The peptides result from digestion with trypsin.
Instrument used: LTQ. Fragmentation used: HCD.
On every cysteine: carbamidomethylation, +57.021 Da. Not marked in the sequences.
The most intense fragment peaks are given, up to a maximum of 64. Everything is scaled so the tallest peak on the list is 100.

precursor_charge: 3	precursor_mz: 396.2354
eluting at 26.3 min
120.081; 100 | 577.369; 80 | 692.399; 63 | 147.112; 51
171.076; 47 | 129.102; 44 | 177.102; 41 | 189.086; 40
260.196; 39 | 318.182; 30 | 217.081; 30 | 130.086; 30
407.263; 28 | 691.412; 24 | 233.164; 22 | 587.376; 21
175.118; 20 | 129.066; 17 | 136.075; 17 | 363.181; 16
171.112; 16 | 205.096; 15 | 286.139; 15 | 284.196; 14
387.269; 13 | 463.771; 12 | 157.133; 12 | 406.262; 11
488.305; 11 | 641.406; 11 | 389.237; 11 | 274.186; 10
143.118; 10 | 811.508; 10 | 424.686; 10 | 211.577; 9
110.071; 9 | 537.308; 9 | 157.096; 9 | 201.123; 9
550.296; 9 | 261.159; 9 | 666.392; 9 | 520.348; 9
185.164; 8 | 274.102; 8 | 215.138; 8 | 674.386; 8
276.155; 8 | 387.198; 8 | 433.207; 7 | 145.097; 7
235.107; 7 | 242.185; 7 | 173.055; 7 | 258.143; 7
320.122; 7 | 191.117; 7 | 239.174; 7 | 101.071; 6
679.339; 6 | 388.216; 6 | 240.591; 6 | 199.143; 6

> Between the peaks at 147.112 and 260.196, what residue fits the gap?
Delta = 113.084; match: leucine or isoleucine (L/I) (residue mass 113.084).

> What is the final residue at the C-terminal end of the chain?
K (lysine).

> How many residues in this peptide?
It contains 10 residues.

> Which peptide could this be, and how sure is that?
{"IFDGIQRPLK": 0.99}

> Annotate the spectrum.
F immonium = 120.081, y1 = 147.112, y1-H2O = 129.102, y2 = 260.196, y1-NH3 = 130.086, a2 = 233.164, internal-DGI = 286.139, y8 2+ = 463.771, y7 2+ = 406.262, y5 = 641.406, y7 = 811.508, y9 2+ = 537.308, b2 = 261.159, b4 = 433.207, y2-H2O = 242.185, internal-FDG = 320.122, Q immonium = 101.071